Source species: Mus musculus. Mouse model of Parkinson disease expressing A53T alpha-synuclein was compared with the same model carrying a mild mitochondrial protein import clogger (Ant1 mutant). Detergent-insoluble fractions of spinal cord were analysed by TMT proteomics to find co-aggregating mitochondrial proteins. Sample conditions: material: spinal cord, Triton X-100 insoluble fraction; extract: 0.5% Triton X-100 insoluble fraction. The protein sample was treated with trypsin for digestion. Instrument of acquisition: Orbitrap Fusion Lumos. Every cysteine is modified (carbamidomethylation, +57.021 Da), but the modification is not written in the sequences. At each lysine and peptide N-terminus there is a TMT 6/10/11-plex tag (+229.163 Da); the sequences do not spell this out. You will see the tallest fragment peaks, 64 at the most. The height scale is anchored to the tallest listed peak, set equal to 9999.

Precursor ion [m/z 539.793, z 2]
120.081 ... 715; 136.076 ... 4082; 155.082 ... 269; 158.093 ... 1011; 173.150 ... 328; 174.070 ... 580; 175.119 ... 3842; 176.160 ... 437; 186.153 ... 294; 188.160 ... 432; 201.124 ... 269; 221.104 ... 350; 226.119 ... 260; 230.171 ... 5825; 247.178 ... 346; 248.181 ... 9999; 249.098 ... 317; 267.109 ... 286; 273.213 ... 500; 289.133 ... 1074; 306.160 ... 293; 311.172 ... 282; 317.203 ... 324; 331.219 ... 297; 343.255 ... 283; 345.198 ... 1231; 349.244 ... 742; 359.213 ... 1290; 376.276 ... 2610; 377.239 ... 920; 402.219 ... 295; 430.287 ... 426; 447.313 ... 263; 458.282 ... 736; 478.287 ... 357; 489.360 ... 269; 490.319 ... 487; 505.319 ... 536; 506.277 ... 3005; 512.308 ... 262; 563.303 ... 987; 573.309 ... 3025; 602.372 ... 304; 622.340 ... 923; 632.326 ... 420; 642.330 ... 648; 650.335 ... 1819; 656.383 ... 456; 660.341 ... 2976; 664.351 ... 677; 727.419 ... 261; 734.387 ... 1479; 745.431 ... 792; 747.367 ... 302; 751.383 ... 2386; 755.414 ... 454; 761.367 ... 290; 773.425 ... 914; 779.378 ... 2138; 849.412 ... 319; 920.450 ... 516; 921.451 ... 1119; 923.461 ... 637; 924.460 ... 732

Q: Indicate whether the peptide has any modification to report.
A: No, nothing to report.

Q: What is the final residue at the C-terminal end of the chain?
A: Arginine, i.e. R.

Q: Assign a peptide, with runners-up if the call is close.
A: DIDSLMR (confidence 99%)

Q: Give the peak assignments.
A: 158.09: y1-NH3, 175.12: y1, 230.17: whole tag, 289.13: y2-NH3, 306.16: y2, 317.20: a1, 345.20: b1, 402.22: y3-NH3, 430.29: a2, 458.28: b2, 506.28: y4, 573.31: b3, 642.33: b4-H2O, 660.34: b4, 734.39: y6, 745.43: a5, 755.41: b5-H2O, 773.43: b5

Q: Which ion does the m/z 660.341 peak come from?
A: m/z: 660.341 | Ion: b4 | Description: the first 4 residues (DIDS), charge 1+

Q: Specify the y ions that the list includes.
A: y1, y2, y4 and y6.

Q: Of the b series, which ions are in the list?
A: b1, b2, b3, b4 and b5.

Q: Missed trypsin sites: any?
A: None.